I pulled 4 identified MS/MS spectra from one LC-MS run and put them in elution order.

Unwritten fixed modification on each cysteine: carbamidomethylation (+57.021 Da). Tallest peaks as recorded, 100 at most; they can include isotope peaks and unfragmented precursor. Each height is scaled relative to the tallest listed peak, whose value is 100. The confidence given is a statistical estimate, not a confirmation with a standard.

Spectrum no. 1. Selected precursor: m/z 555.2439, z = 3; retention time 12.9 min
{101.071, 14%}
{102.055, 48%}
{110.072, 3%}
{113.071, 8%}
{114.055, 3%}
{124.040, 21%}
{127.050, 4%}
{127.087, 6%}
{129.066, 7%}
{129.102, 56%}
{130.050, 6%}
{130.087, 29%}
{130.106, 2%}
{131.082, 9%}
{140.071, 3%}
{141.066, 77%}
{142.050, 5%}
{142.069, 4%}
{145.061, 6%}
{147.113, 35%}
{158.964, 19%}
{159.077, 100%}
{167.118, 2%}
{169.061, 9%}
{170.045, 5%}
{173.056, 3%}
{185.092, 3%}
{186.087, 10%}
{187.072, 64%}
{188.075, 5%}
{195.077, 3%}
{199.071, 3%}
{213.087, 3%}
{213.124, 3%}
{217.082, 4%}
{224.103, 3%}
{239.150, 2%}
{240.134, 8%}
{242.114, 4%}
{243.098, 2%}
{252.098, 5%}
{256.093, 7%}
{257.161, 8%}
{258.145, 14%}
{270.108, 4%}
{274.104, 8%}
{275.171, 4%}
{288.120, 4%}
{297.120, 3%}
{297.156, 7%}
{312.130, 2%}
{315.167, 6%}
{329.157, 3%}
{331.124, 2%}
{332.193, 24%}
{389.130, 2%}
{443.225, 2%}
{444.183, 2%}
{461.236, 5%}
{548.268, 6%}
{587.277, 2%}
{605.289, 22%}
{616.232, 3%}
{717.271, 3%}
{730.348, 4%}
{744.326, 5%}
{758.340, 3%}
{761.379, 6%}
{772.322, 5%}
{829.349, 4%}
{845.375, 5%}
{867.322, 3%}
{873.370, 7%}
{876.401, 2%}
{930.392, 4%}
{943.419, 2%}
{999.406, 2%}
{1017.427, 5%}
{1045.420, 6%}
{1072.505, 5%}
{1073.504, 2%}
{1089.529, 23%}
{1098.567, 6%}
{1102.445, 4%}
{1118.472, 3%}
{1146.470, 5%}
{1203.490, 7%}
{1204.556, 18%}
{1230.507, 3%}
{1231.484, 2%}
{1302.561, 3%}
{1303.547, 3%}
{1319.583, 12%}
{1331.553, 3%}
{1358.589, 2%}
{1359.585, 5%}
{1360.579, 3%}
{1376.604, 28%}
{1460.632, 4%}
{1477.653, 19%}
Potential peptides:
* GETGDDGRDGVGSEGQK (99%)
Ion assignments:
| m/z | ion |
|---|---|
| 147.113 | y1 |
| 275.171 | y2 |
| 332.193 | y3 |
| 461.236 | y4 |
| 548.268 | y5 |
| 605.289 | y6 |
| 761.379 | y8 |
| 876.401 | y9 |
| 1089.529 | y11 |
| 1204.556 | y12 |
| 1319.583 | y13 |
| 1376.604 | y14 |
| 1477.653 | y15 |
| 187.072 | b2 |
| 288.120 | b3 |
| 1203.490 | b13 |
| 129.102 | y1-H2O |
| 130.087 | y1-NH3 |
| 257.161 | y2-H2O |
| 258.145 | y2-NH3 |
| 315.167 | y3-NH3 |
| 443.225 | y4-H2O |
| 587.277 | y6-H2O |
| 1072.505 | y11-NH3 |
| 1302.561 | y13-NH3 |
| 1358.589 | y14-H2O |
| 1359.585 | y14-NH3 |
| 1460.632 | y15-NH3 |
| 169.061 | b2-H2O |
| 270.108 | b3-H2O |
| 159.077 | a2 |
| 127.050 | int GS-H2O |
| 145.061 | int GS |
| 173.056 | int GD |
| 186.087 | int GQ |
| 199.071 | int SE-H2O |
| 217.082 | int SE |
| 256.093 | int TGD-H2O |
| 274.104 | int TGD |
| 329.157 | int DGR |
| 331.124 | int GSEG |
| 389.130 | int TGDD |
| 444.183 | int DDGR |
| 101.071 | immonium Q |
| 102.055 | immonium E |
| 130.106 | y1-H2O M+1 |
| 188.075 | b2 M+1 |
| 1073.504 | y11-NH3 M+1 |
| 1360.579 | y14-NH3 M+1 |

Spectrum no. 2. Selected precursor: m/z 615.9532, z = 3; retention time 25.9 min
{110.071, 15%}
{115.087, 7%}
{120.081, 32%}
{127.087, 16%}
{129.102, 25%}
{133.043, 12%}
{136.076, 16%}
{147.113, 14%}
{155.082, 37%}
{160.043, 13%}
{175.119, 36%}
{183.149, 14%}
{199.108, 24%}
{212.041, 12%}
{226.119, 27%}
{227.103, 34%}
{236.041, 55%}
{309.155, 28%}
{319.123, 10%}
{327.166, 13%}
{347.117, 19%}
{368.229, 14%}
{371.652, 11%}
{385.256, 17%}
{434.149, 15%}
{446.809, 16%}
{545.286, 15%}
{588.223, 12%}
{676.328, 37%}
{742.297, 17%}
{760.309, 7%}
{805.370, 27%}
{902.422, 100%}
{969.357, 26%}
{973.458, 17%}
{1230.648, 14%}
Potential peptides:
* CWSPGATIAPEMCPIR (99%)
Ion assignments:
| m/z | ion |
|---|---|
| 175.119 | y1 |
| 385.256 | y3 |
| 545.286 | y4 |
| 676.328 | y5 |
| 805.370 | y6 |
| 902.422 | y7 |
| 973.458 | y8 |
| 347.117 | b2 |
| 434.149 | b3 |
| 588.223 | b5 |
| 760.309 | b7 |
| 368.229 | y3-NH3 |
| 742.297 | b7-H2O |
| 133.043 | a1 |
| 319.123 | a2 |
| 127.087 | int PG-CO |
| 155.082 | int PG |
| 199.108 | int PE-CO |
| 226.119 | int PGA |
| 227.103 | int PE |
| 327.166 | int PGAT |

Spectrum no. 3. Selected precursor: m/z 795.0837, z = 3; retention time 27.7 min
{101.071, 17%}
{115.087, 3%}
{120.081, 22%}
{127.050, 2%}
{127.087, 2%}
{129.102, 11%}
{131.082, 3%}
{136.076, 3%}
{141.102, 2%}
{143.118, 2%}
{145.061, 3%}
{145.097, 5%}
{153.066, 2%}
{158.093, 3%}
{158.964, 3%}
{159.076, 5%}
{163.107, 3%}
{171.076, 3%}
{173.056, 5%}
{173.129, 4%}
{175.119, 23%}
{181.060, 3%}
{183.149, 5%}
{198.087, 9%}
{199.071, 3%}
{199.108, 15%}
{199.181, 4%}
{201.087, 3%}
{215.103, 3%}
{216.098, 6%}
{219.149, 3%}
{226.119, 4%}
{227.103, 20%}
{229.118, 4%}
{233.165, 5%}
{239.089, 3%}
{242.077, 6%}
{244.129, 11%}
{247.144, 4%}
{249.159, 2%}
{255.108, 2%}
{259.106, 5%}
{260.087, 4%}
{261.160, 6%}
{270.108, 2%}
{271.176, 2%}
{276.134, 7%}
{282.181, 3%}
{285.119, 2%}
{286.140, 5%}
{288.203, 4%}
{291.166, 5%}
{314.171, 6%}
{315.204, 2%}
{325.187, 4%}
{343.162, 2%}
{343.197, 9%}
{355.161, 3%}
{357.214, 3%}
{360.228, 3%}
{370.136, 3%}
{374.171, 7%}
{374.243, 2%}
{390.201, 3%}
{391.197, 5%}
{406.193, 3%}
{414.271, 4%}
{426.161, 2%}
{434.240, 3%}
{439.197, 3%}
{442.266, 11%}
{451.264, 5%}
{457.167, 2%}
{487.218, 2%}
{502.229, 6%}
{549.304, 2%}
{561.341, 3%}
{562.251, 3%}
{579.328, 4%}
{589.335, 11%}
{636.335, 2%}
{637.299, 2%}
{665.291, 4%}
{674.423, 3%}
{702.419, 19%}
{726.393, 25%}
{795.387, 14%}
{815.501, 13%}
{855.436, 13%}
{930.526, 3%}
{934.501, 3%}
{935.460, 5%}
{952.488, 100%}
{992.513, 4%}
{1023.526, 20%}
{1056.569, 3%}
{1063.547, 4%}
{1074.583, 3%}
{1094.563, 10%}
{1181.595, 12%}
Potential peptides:
* KDVVFLIDGSQSAAPEFQYIR (99%)
Ion assignments:
| m/z | ion |
|---|---|
| 175.119 | y1 |
| 288.203 | y2 |
| 451.264 | y3 |
| 579.328 | y4 |
| 726.393 | y5 |
| 855.436 | y6 |
| 952.488 | y7 |
| 1023.526 | y8 |
| 1094.563 | y9 |
| 1181.595 | y10 |
| 244.129 | b2 |
| 343.197 | b3 |
| 442.266 | b4 |
| 589.335 | b5 |
| 702.419 | b6 |
| 815.501 | b7 |
| 930.526 | b8 |
| 1074.583 | b10 |
| 158.093 | y1-NH3 |
| 271.176 | y2-NH3 |
| 434.240 | y3-NH3 |
| 935.460 | y7-NH3 |
| 226.119 | b2-H2O |
| 227.103 | b2-NH3 |
| 325.187 | b3-H2O |
| 1056.569 | b10-H2O |
| 636.335 | b12-H2O++ |
| 315.204 | a3 |
| 414.271 | a4 |
| 561.341 | a5 |
| 674.423 | a6 |
| 127.050 | int GS-H2O |
| 131.082 | int SA-CO |
| 145.061 | int GS |
| 159.076 | int SA |
| 173.056 | int DG |
| 198.087 | int SQ-H2O |
| 215.103 | int DV |
| 216.098 | int SQ |
| 219.149 | int VF-CO |
| 229.118 | int ID |
| 233.165 | int FL-CO |
| 242.077 | int DGS-H2O |
| 247.144 | int VF |
| 260.087 | int DGS |
| 261.160 | int FL |
| 276.134 | int FQ |
| 286.140 | int IDG |
| 314.171 | int DVV |
| 360.228 | int VFL |
| 374.171 | int PEF |
| 374.243 | int FLI |
| 439.197 | int FQY |
| 502.229 | int PEFQ |
| 665.291 | int PEFQY |
| 101.071 | immonium Q |
| 120.081 | immonium F |
| 136.076 | immonium Y |

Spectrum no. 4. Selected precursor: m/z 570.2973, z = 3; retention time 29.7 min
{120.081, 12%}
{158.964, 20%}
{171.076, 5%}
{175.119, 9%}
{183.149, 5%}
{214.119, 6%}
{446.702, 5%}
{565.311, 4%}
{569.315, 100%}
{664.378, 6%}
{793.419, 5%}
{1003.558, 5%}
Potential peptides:
* VNMFDVPLEVQYVR (90%)
Ion assignments:
| m/z | ion |
|---|---|
| 175.119 | y1 |
| 565.311 | y4 |
| 664.378 | y5 |
| 793.419 | y6 |
| 1003.558 | y8 |
| 214.119 | b2 |
| 120.081 | immonium F |

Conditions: Origin (species): Equus caballus. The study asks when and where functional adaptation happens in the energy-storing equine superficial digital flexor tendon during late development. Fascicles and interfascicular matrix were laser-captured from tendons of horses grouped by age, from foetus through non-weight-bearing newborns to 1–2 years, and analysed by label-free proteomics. Conditions of this sample: material: superficial digital flexor tendon interfascicular matrix; time: 1-2 years. Enzyme: trypsin. The spectra were recorded on Q Exactive.